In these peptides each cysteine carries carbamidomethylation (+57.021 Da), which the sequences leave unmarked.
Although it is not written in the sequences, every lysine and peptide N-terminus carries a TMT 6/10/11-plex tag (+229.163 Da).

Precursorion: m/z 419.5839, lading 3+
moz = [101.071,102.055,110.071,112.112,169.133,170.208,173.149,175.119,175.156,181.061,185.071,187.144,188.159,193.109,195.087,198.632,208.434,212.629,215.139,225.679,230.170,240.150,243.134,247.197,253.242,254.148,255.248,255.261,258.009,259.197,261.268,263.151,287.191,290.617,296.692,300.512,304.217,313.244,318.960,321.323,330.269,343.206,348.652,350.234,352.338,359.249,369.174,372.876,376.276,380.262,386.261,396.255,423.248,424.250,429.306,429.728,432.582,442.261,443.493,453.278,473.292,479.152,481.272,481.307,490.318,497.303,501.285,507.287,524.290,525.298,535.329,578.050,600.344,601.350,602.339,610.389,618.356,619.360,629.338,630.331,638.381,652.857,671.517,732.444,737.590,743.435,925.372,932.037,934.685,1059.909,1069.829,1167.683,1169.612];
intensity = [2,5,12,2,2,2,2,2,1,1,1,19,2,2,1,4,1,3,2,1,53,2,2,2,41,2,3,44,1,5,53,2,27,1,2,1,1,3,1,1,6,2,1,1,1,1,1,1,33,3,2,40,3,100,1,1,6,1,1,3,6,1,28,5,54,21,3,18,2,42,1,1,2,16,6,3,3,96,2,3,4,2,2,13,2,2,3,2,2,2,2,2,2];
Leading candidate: GHTIENK, very strong, 99%
PTMs: only the fixed ones
Chemical formula: C49[13C]8H95N13[15N]2O16
Theoretical neutral mass: 1255.7290 Da
Error: +0.7 ppm
Explained intensity: 67%
Cleavages seen: 6 of 6
Precursor neutral mass: 1255.730 Da
Peak labels:
376.276	y1
490.318	y2
619.360	y3
732.444	y4
287.191	b1
424.250	b2
212.629	b2++
525.298	b3
263.151	b3++
638.381	b4
359.249	y1-NH3
473.292	y2-NH3
601.350	y3-H2O
602.339	y3-NH3
507.287	b3-H2O
254.148	b3-H2O++
259.197	a1
396.255	a2
497.303	a3
610.389	a4
187.144	int. TI-CO
215.139	int. TI
243.134	int. IE
102.055	imm(E)
110.071	imm(H)
230.170	whole tag

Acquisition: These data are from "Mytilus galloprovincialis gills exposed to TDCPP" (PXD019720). Organism: Mytilus galloprovincialis. Recorded for this sample: run type: fraction series; material: gills; mixed conditions: control, solvent control (acetone) and TDCPP 10 µg/L at 7 and 28 days; extract: high pH reversed-phase peptide fraction; fraction: fraction 4. For digestion, trypsin was used. Instrument | LTQ Orbitrap Elite.